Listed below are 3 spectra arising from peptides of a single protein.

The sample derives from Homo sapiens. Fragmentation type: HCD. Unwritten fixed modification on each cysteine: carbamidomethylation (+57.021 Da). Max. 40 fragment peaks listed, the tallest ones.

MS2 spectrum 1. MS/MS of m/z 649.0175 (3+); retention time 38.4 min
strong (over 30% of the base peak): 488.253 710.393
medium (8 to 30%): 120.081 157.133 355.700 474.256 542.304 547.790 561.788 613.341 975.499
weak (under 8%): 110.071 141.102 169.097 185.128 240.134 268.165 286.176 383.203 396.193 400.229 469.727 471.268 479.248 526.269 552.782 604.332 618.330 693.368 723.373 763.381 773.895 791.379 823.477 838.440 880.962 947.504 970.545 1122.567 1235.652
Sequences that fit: {"AITLTHSGGHFIPAAAPQR": "99%"}
Identified fragments: {"400.229": "y3", "471.268": "y4", "542.304": "y5", "613.341": "y6", "710.393": "y7", "355.700": "y7²⁺", "823.477": "y8", "970.545": "y9", "723.373": "y14²⁺", "773.895": "y15²⁺", "880.962": "y17²⁺", "185.128": "b2", "286.176": "b3", "838.440": "b9", "975.499": "b10", "488.253": "b10²⁺", "1122.567": "b11", "561.788": "b11²⁺", "1235.652": "b12", "618.330": "b12²⁺", "383.203": "y3-NH3", "693.368": "y7-NH3", "268.165": "b3-H2O", "479.248": "b10-H2O²⁺", "552.782": "b11-H2O²⁺", "157.133": "a2", "947.504": "a10", "141.102": "internal PA-CO", "169.097": "internal PA", "240.134": "internal PAA", "110.071": "H immonium", "120.081": "F immonium"}

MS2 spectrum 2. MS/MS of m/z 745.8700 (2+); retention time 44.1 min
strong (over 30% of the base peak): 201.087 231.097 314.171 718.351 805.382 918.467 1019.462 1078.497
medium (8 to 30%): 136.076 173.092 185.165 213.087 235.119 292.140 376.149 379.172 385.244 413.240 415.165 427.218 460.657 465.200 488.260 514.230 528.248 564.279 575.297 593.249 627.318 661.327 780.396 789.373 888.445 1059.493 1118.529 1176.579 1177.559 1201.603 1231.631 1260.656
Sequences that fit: {"AELVCLSGPHPVPD": "99%"}
Identified fragments: {"231.097": "y2", "427.218": "y4", "564.279": "y5", "661.327": "y6", "718.351": "y7", "805.382": "y8", "918.467": "y9", "1078.497": "y10", "1177.559": "y11", "201.087": "b2", "314.171": "b3", "413.240": "b4", "213.087": "y2-H2O", "173.092": "a2", "385.244": "a4", "235.119": "internal PH", "292.140": "internal GPH", "379.172": "internal SGPH"}

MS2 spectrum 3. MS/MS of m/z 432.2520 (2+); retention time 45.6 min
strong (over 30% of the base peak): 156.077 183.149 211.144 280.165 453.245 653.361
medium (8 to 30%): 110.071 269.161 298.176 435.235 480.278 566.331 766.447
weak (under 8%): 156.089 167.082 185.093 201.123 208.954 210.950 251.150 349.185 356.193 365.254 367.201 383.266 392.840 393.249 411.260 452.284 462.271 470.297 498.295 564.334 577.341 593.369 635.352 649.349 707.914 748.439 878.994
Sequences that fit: {"PLSLPSLH": "99%"}
Identified fragments: {"156.077": "y1", "269.161": "y2", "356.193": "y3", "453.245": "y4", "566.331": "y5", "653.361": "y6", "766.447": "y7", "211.144": "b2", "298.176": "b3", "411.260": "b4", "251.150": "y2-H2O", "435.235": "y4-H2O", "635.352": "y6-H2O", "748.439": "y7-H2O", "280.165": "b3-H2O", "393.249": "b4-H2O", "183.149": "a2", "383.266": "a4", "167.082": "internal PS-H2O", "185.093": "internal PS", "201.123": "internal LS", "110.071": "H immonium"}

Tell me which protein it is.
Esterase OVCA2 (OVCA2, Q8WZ82).

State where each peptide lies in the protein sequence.
AELVCLSGPHPVPD (37-50), PLSLPSLH (166-173), AITLTHSGGHFIPAAAPQR (197-215).

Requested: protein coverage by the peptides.
They cover 18% of the protein, 41 of its 227 residues.